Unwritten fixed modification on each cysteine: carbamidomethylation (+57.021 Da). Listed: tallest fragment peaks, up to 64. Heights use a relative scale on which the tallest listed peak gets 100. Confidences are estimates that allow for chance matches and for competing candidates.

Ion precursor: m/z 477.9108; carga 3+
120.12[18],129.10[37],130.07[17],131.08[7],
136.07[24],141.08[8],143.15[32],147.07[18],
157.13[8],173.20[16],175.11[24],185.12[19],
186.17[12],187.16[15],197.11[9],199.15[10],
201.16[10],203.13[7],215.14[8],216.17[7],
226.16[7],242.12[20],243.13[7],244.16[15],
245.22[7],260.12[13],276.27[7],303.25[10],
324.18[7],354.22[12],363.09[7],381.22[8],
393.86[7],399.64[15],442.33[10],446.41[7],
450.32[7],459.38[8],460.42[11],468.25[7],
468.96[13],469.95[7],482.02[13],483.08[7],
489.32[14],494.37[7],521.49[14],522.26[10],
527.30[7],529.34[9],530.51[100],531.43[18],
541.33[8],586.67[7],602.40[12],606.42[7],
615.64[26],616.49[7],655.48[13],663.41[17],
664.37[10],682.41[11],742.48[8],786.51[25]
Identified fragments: 482.02 -> y8++; 530.51 -> y9++; 354.22 -> y9+++; 615.64 -> y11++; 203.13 -> b2; 260.12 -> b3; 786.51 -> b8; 393.86 -> b8++; 185.12 -> b2-H2O; 242.12 -> b3-H2O; 175.11 -> y1 or a2; 442.33 -> b9-H2O++ or a5
Possible peptides: {"DSGLPSQTDISRR": 0.99}
Mods: none | Elemental formula: C57H98N20O23 | Monoisotopic mass: 1430.7114 Da | Precursor error: -0.6 ppm | Bonds covered: 5 of 12 | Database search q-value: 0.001 | Organism: Exaiptasia diaphana

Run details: The sample is from Exaiptasia diaphana. Protease used: trypsin. Acquisition details: instrument Orbitrap Fusion Lumos, fragmentation HCD. Fragment masses are of low resolution, good to about 0.5 m/z.